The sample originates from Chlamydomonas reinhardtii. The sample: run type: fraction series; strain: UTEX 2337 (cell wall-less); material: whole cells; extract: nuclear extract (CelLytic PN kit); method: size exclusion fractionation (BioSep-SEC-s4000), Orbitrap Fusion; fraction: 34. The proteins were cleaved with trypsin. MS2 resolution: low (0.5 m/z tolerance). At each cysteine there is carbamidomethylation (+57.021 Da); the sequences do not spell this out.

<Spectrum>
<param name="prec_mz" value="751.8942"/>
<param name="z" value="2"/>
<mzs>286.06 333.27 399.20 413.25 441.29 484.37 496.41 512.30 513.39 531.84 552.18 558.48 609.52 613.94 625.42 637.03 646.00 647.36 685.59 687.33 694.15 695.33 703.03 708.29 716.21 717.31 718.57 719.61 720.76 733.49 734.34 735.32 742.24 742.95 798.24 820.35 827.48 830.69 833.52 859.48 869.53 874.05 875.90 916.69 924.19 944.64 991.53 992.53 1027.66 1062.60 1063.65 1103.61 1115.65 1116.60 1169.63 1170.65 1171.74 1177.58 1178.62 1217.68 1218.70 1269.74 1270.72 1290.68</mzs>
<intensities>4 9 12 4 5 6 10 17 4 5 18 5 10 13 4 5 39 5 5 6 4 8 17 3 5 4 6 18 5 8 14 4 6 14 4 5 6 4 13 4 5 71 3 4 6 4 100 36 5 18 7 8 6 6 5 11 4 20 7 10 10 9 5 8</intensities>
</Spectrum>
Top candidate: VLLDAPCSGTGVVSK
Confidence: 0.99
Calculated monoisotopic mass: 1501.7810 Da
From protein: SAM-dependent MTase RsmB/NOP-type domain-containing protein (CHLRE_06g273413v5, A0A2K3DNJ8)
Position in protein: 489-503
Protein's organism: Chlamydomonas reinhardtii
Precursor neutral mass: 1501.774 Da
Fragment assignments: 333.27 y3, 413.25 a4, 441.29 b4, 484.37 a5, 496.41 y10 2+, 512.30 b5, 513.39 b5 iso1, 531.84 y11 2+, 609.52 b6, 646.00 y13 2+, 647.36 y7, 734.34 y8, 735.32 y8 iso1, 742.95 precursor-H2O 2+, 991.53 y10, 992.53 y10 iso1, 1062.60 y11, 1063.65 y11 iso1, 1170.65 b12, 1171.74 b12 iso1, 1177.58 y12, 1178.62 y12 iso1, 1269.74 b13, 1270.72 b13 iso1, 1290.68 y13